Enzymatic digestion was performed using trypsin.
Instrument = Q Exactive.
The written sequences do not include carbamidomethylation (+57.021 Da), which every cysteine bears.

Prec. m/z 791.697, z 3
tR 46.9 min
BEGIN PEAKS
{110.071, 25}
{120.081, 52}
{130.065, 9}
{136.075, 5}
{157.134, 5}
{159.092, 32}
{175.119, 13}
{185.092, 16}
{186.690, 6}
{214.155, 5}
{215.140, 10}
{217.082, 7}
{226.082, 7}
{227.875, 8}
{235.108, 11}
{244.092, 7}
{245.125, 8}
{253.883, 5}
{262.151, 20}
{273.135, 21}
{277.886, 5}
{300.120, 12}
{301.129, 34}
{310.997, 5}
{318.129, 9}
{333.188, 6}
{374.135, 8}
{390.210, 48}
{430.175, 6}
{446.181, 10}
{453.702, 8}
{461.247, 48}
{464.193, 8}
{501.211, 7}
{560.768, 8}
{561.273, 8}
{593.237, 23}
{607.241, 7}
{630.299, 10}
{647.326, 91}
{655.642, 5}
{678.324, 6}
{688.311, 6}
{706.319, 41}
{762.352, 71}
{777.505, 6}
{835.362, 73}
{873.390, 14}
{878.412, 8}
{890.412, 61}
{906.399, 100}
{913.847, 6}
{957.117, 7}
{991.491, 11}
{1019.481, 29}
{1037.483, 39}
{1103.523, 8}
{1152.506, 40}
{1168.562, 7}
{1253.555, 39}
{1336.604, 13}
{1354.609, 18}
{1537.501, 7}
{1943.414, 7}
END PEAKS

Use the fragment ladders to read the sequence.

The neutral mass is 2372.069 Da for the 3+ precursor at m/z 791.697.

y series read C-terminus first; origin at water plus a proton (19.018):
y1 175.119: +156.101 = R
y2 262.151: +87.032 = S
y3 333.188: +71.037 = A
y4 390.210: +57.022 = G
y5 461.247: +71.037 = A
y6 647.326: +186.079 = W
y7 762.352: +115.026 = D
y8 890.412: +128.060 = Q
y9 1037.483: +147.071 = F
y10 1152.506: +115.023 = D
y11 1253.555: +101.049 = T
y12 1354.609: +101.054 = T
Subtracting the last y ion from MH+: 1018.47 = a gap of unknown composition

From the N-terminus, the b series, with one proton (1.007) as its origin:
b2 301.129: +300.122 = possibly H + Y, or N + W
b3 464.193: +163.064 = Y
b4 593.237: +129.044 = E
b5 706.319: +113.082 = L/I
b6 835.362: +129.043 = E
b7 906.399: +71.037 = A
b8 1019.481: +113.082 = L/I
b? 1336.604: +317.123 = possibly M + W

What the steps support is [gap 300.122]YELEALTTDFQDWAGASR; they leave the rest open. L stands for leucine or isoleucine, which have the same mass.

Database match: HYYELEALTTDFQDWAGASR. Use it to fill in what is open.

The gap of 300.122 is HY, calculated 300.122.
Total: 2372.071 Da calculated, 2372.069 Da from the precursor.

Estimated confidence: very strong
Annotation:
906.399,b7
647.326,y6
835.362,b6
762.352,y7
890.412,y8
120.081,imm. F
461.247,y5
390.210,y4
706.319,b5
1152.506,y10
1037.483,y9
1253.555,y11
301.129,b2
159.092,imm. W
1019.481,b8
110.071,imm. H
593.237,b4
273.135,a2
262.151,y2
1354.609,y12
873.390,y8-NH3
175.119,y1
1336.604,b11
300.120,internal TTD-H2O
991.491,a8
446.181,b3-H2O
630.299,y6-NH3
215.140,internal LT
318.129,internal TTD
561.273,b9 2+ 13C
245.125,y2-NH3
464.193,b3
453.702,b7 2+
560.768,b9 2+
501.211,internal QDWA
217.082,internal TD
244.092,internal QD
688.311,b5-H2O
333.188,y3
678.324,a5
430.175,internal QDW
136.075,imm. Y